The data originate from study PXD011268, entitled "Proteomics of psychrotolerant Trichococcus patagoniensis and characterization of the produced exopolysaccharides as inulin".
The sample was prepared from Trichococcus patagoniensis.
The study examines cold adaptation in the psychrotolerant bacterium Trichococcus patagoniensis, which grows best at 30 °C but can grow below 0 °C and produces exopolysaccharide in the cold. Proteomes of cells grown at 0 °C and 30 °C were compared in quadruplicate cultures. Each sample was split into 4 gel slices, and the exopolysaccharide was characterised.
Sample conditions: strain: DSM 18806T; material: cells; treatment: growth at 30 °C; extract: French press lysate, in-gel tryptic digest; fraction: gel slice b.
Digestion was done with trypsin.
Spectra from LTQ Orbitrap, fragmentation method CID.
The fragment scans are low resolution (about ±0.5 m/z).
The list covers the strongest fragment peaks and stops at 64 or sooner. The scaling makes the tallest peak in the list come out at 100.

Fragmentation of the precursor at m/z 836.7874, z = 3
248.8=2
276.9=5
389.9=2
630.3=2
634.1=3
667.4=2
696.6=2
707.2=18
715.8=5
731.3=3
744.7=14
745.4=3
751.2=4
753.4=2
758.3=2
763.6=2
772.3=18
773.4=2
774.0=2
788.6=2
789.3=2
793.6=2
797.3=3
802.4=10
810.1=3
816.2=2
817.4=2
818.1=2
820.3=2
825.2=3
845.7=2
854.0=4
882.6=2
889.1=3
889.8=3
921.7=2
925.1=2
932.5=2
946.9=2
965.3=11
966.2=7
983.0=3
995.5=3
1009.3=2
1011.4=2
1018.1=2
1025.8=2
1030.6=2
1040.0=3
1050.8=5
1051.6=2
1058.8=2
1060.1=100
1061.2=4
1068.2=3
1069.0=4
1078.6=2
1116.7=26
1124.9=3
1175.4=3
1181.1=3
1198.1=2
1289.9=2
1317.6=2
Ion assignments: 276.9 b2; 389.9 b3; 667.4 b11 2+; 715.8 b12 2+; 731.3 y7; 744.7 y20 3+; 772.3 b13 2+; 802.4 y8; 817.4 y15 2+; 854.0 b14 2+; 946.9 y17 2+; 965.3 y9; 966.2 y9 M+1; 1040.0 b18 2+; 1060.1 y19 2+; 1116.7 y20 2+; 1124.9 b20 2+; 1175.4 y11
Assignment: LYIPEQMGMRNPIYATSIGLIK [0.99]
Modified residues: none
Mass error: +4.9 ppm
From protein: Cell division protein FtsA (ftsA, A0A2T5IR26)
Protein positions: 363-384
Species: Trichococcus patagoniensis
Stretches of unproven order: L1-Y2, P4-E5, Q6-M7, G8-N11, T16-I18, G19-L20, I21-K22